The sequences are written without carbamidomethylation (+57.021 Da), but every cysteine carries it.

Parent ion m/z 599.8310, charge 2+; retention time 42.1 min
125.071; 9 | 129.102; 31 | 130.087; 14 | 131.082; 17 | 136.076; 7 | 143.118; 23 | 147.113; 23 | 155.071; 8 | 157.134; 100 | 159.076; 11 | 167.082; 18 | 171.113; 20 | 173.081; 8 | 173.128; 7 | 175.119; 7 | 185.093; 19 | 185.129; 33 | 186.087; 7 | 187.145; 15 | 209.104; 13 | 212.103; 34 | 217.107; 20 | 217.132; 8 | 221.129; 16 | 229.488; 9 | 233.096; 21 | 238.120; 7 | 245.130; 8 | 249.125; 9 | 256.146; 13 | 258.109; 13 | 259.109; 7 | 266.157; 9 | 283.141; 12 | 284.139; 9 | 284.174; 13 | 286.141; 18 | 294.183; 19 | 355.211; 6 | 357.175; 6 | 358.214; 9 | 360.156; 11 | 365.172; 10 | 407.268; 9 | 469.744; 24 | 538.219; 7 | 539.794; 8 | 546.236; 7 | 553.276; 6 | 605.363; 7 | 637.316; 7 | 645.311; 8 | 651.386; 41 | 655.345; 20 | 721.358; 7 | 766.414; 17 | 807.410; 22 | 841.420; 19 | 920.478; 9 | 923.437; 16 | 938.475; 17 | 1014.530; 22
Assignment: AITFDPFLFK
Confidence: confident, 99%
Alternative assignments: -
Mods: none; Theoretical neutral mass: 1197.6434 Da; Mass error: +3.4 ppm; Explained intensity: 34%; Bonds covered: 6 of 9; Order not shown by the fragments: A1-I2, T3-F4, P6-F7
Interpreted peaks:
y1	147.113
y2	294.183
y3	407.268
y5	651.386
y6	766.414
y8	1014.530
b2	185.129
y1-H2O	129.102
y1-NH3	130.087
a2	157.134
internal PFL	358.214
internal FDP	360.156
Probably mixed in: VADALTNAVAHVDDMPNALSALSDLHAHK, 5+, precursor 600.11. Ions: b2 171.113, y2 284.174, b3 286.141, y3 355.211, b4 357.175, y7 807.410

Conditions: Sample details: organism: Plasmodium falciparum; strain: NF54; extract: streptavidin pull-down of biotinylated proteins; method: nanoLC-MS/MS Orbitrap Exploris 480 DDA positive mode. Cleaved with trypsin. Fragmentation: HCD.